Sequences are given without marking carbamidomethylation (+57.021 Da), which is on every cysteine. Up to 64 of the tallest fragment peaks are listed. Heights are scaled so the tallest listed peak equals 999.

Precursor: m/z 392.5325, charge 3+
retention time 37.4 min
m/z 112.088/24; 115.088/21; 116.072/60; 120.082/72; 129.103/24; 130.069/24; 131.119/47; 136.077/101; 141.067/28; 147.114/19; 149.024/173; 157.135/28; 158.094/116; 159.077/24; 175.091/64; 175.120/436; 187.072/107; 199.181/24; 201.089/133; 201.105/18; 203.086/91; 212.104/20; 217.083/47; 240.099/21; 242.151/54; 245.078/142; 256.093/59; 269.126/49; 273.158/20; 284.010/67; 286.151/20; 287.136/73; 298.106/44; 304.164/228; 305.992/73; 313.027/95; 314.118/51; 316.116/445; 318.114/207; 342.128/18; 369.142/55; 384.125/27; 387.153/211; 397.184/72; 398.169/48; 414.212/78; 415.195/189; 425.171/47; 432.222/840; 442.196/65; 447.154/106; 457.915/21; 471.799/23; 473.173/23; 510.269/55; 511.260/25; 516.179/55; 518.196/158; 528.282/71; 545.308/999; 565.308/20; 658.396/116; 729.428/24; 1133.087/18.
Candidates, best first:
#1 MADEAILQER	0.99
PTMs: none
Formula: C48H82N14O18S
Calculated monoisotopic mass: 1174.5652 Da
Precursor error: +8.9 ppm
Share of listed intensity explained: 76%
Bonds covered: 8 of 9
Taxon: Homo sapiens
Order not fixed by the main ion series: M1-A2
Ion assignments:
- y4, 545.308
- y3, 432.222
- ADE internal, 316.116
- y1, 175.120
- y2, 304.164
- ADEA internal, 387.153
- b3, 318.114
- y3-NH3, 415.195
- b5, 518.196
- DE internal, 245.078
- EA internal, 201.089
- y1-NH3, 158.094
- y5, 658.396
- AD internal, 187.072
- b4, 447.154
- b2, 203.086
- y3-H2O, 414.212
- y2-NH3, 287.136
- y4-NH3, 528.282
- a2, 175.091
- LQ internal, 242.151
- DE-CO internal, 217.083
- ADE-H2O internal, 298.106
- immonium R-NH3, 112.088
- AD-CO internal, 159.077
- y6, 729.428
- y2-H2O, 286.151
- y4 2+, 273.158

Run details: The sample analysed here came from Homo sapiens. Digestion protease: trypsin. These are HCD spectra.